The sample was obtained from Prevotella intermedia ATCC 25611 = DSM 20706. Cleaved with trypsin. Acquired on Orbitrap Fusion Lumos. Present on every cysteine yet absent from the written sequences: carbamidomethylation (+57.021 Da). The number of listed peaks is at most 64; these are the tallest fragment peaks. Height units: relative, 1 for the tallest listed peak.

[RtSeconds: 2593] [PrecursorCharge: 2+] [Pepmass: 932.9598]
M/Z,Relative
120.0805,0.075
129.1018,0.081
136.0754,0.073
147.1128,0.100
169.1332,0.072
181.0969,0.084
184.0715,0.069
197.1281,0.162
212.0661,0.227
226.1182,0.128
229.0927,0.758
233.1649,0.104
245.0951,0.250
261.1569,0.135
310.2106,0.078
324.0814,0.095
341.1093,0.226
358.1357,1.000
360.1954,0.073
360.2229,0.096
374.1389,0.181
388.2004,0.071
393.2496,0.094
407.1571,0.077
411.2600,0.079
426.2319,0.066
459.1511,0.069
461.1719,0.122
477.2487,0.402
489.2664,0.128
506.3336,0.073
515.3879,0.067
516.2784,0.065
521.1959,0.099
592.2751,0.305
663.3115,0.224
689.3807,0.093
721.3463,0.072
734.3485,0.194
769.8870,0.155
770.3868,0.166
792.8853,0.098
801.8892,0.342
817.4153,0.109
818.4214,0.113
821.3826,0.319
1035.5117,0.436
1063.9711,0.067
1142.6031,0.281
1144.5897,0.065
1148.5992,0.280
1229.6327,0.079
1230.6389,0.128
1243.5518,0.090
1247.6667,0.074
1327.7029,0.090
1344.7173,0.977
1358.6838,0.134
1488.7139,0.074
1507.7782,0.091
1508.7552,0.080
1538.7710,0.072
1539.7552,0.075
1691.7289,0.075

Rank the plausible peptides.
NNEYPVITISAAN(deam)AQMK
Confidence: 99%

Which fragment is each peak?
ion	m/z
y1-18	129.10
immonium Y	136.08
y1	147.11
int(PV-28)	169.13
int(PV)	197.13
b2-17	212.07
b2	229.09
int(PVI)	310.21
b3-17	341.11
b3	358.14
y3-18	388.20
int(NEY)	407.16
int(PVIT)	411.26
y4	477.25
b4	521.20
y5	592.28
y6	663.31
y7	734.35
y8	821.38
y10	1035.51
y11	1148.60
y12-17	1230.64
y12	1247.67
y13	1344.72
y14	1507.78

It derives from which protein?
Efflux transporter periplasmic adaptor subunit (CTI16_02265, A0AAJ3RJL4), residues 30 to 46; it is shared, with other genes numbering 12.